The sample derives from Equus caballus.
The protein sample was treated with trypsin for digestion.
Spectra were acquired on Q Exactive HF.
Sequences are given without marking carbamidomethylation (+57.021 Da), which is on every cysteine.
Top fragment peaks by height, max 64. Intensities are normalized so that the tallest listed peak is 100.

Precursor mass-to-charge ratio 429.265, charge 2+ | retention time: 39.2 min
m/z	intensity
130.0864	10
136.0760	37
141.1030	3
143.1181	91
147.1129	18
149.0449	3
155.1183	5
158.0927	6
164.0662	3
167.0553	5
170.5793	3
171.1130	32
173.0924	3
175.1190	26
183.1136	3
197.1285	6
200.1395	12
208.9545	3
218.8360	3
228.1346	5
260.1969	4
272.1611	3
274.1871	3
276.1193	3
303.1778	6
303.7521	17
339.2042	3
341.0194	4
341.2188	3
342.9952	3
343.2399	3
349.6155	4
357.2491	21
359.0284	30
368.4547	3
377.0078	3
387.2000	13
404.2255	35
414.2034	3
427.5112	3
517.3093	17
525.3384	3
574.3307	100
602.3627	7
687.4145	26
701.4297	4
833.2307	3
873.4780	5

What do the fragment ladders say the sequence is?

Precursor (2+) at m/z 429.265: neutral mass 856.515 Da.

We read the y series from the C-terminus, starting from water plus a proton (19.018):
y1 175.1190: +156.1012 = R
y2 303.1778: +128.0588 = Q
y3 404.2255: +101.0477 = T
y4 517.3093: +113.0838 = L/I
y5 574.3307: +57.0214 = G
y6 687.4145: +113.0838 = L/I
Going from the last y ion to the whole peptide (MH+): 170.11 = a gap that may be A + V, or G + L/I (this step gives no order)

b series (read from the N-terminus; start 1.007, a proton):
b2 171.1130: +170.1057 = a gap that may be A + V, or G + L/I (this step gives no order)
b4 341.2188: +170.1058 = a gap that may be A + V, or G + L/I (this step gives no order)

Reading, N- to C-terminus: [170.1057]LGLTQR (unresolved stretches are given as masses). Read L as L or I.

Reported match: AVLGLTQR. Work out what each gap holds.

Gap 170.1057 -> AV (170.106)
Whole peptide: calculated 856.513 Da, measured 856.515.

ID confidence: 99%
Interpreted peaks: 574.3307 y_5, 143.1181 a_2, 404.2255 y_3, 171.1130 b_2, 687.4145 y_6, 175.1190 y_1, 517.3093 y_4, 387.2000 y_3-NH3, 303.1778 y_2, 158.0927 y_1-NH3, 272.1611 int(GLT), 341.2188 b_4